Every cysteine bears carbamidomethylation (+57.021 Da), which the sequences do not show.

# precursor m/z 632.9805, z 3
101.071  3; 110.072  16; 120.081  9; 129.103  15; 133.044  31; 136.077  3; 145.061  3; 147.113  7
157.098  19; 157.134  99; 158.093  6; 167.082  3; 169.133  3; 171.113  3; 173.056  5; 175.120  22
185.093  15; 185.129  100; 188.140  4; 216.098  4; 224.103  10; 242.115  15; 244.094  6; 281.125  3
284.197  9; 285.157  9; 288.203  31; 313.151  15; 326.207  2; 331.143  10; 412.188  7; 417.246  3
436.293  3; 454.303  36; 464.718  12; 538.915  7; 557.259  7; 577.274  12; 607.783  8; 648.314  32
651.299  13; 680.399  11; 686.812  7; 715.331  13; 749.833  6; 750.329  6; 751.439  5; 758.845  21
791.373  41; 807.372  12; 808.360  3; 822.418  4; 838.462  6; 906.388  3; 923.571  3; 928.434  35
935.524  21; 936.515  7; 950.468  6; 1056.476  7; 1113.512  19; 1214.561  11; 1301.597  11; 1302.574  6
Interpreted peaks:
175.120: y1 +R
288.203: y2 +L
417.246: y3 +E
577.274: y4 +C
648.314: y5 +A
791.373: y6 +E(me)
928.434: y7 +H
464.718: y7 2+
1113.512: y9 +GQ
557.259: y9 2+
1214.561: y10 +T
607.783: y10 2+
1301.597: y11 +S
651.299: y11 2+
686.812: y12 2+ +A
715.331: y13 2+ +G
758.845: y14 2+ +S
807.372: y15 2+ +P
185.129: b2 +AI
284.197: b3 +V
158.093: y1-NH3
749.833: y14-H2O 2+
750.329: y14-NH3 2+
157.134: a2
145.061: int. SG
157.098: int. PS-CO
167.082: int. PS-H2O
185.093: int. PS
216.098: int. SGA
224.103: int. PSG-H2O
242.115: int. PSG
281.125: int. HE(me)
313.151: int. PSGA
101.071: imm. Q
110.072: imm. H
133.044: imm. C(cam)
Peptide call: AIVPSGASTGQHE(me)ACELR, very likely
Elemental formula: C78H129N25O28S | Monoisotopic mass: 1895.9160 Da | Precursor mass error: +2.0 ppm | Matched intensity: 76% | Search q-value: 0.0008 | Measured neutral mass: 1895.920 Da | Stretches of unproven order: A1-I2, G10-Q11

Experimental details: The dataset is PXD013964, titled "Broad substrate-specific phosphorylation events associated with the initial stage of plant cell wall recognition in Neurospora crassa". Sample species: Neurospora crassa. Recorded for this sample: strain: FGSC 2489; genotype: wild type; medium: Vogel's salts, pre-grown on 2% sucrose; treatment: cellobiose; dose: 0.5%; time: 2 minute. The protease here was trypsin. Which instrument? Q Exactive.